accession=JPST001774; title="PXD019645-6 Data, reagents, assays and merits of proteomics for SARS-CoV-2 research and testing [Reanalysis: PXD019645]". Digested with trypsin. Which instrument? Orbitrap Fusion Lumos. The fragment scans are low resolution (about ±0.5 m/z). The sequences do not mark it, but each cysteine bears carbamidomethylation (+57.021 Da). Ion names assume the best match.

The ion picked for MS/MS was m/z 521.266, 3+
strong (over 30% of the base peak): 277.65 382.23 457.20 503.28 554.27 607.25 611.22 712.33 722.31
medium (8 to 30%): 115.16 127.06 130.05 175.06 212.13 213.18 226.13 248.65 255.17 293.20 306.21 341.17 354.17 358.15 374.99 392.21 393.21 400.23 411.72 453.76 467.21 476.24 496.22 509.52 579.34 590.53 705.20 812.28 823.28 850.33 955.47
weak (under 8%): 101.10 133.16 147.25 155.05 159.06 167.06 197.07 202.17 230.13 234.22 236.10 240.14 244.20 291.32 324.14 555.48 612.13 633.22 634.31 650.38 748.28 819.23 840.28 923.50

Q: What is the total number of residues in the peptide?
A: The peptide has 16 residues.

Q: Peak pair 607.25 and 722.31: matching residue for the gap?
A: The peaks are 115.06 apart, matching aspartate (D) with residue mass 115.03.

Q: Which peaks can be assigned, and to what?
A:
y1 +R: 175.06
y4 +GAP: 400.23
y5 +G: 457.20
y6 +P: 554.27
y6++: 277.65
y7 +G: 611.22
y7++: 306.21
y8 +T: 712.33
y9 +Q: 840.28
y10 +D: 955.47
b4: 382.23
b5++ +P: 240.14
b6 +Q: 607.25
b7 +D: 722.31
b8 +Q: 850.33
b9++ +T: 476.24
y2-NH3: 255.17
y9-H2O++: 411.72
b2-NH3: 197.07
b3-H2O: 293.20
b7-NH3: 705.20
b9-H2O++: 467.21
a4: 354.17
a6: 579.34
b10-NH3++ or b10-H2O++: 496.22
y7 isotope: 612.13

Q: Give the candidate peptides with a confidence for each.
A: RGPAPQDQTGPGGAPR
Match probability: 99%